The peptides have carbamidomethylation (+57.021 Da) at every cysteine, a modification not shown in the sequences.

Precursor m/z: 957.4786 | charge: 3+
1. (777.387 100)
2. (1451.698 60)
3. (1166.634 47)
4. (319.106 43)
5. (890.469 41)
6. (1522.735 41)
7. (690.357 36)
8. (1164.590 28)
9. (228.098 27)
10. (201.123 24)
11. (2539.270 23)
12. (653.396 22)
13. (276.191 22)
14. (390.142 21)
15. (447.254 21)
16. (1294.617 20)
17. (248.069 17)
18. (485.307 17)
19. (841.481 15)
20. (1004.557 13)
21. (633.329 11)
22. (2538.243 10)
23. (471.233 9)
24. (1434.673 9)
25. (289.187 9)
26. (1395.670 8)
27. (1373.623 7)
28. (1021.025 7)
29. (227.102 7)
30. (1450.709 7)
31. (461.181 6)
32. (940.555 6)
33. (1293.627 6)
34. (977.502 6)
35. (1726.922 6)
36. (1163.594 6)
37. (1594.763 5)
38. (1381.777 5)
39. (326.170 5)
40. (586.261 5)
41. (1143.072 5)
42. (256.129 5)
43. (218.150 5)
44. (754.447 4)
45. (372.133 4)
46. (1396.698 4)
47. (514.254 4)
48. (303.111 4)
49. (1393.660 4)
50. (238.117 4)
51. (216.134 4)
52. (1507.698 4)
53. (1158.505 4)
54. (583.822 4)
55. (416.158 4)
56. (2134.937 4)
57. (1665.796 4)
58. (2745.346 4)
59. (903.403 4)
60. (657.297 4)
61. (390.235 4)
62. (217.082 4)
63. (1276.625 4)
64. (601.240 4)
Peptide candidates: {"SLMPGTGWSAGVSEESKPEVSTPAPVAAK": "fairly confident, 90%"}
Mods: none
Formula: C125H200N32O43S
Monoisotopic mass: 2869.4168 Da
Mass error: -1.0 ppm
Residues whose order the peaks leave open: S1-L2, P4-W8, A10-E15, S16-K17, P18-E19, P23-A24, P25-V26, A28-K29
Fragment matches:
1. (777.387 100) unassigned
2. (1451.698 60) unassigned
3. (1166.634 47) y12
4. (319.106 43) unassigned
5. (890.469 41) unassigned
6. (1522.735 41) unassigned
7. (690.357 36) unassigned
8. (1164.590 28) unassigned
9. (228.098 27) unassigned
10. (201.123 24) b2
11. (2539.270 23) y26
12. (653.396 22) y7
13. (276.191 22) unassigned
14. (390.142 21) unassigned
15. (447.254 21) unassigned
16. (1294.617 20) unassigned
17. (248.069 17) unassigned
18. (485.307 17) y5
19. (841.481 15) y9
20. (1004.557 13) unassigned
21. (633.329 11) unassigned
22. (2538.243 10) unassigned
23. (471.233 9) unassigned
24. (1434.673 9) unassigned
25. (289.187 9) y3
26. (1395.670 8) unassigned
27. (1373.623 7) unassigned
28. (1021.025 7) y21^2
29. (227.102 7) unassigned
30. (1450.709 7) unassigned
31. (461.181 6) unassigned
32. (940.555 6) y10
33. (1293.627 6) unassigned
34. (977.502 6) y20^2
35. (1726.922 6) unassigned
36. (1163.594 6) unassigned
37. (1594.763 5) unassigned
38. (1381.777 5) y14
39. (326.170 5) internal PEV
40. (586.261 5) internal PGTGWS
41. (1143.072 5) unassigned
42. (256.129 5) internal PGT
43. (218.150 5) y2
44. (754.447 4) y8
45. (372.133 4) unassigned
46. (1396.698 4) unassigned
47. (514.254 4) unassigned
48. (303.111 4) unassigned
49. (1393.660 4) unassigned
50. (238.117 4) internal PGT-H2O
51. (216.134 4) unassigned
52. (1507.698 4) unassigned
53. (1158.505 4) unassigned
54. (583.822 4) y12^2
55. (416.158 4) unassigned
56. (2134.937 4) unassigned
57. (1665.796 4) unassigned
58. (2745.346 4) unassigned
59. (903.403 4) unassigned
60. (657.297 4) unassigned
61. (390.235 4) unassigned
62. (217.082 4) unassigned
63. (1276.625 4) unassigned
64. (601.240 4) unassigned

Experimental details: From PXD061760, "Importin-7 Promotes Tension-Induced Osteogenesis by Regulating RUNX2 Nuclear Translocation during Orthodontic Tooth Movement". Species: Rattus norvegicus. Sample conditions: material: bone marrow mesenchymal stem cells (lysate); pull-down: anti-IPO7 antibody; extract: immunoprecipitate. Protease for the digest: trypsin. The data come from Q Exactive. Fragment peaks have been charge-reduced to 1+ wherever their charge could be determined.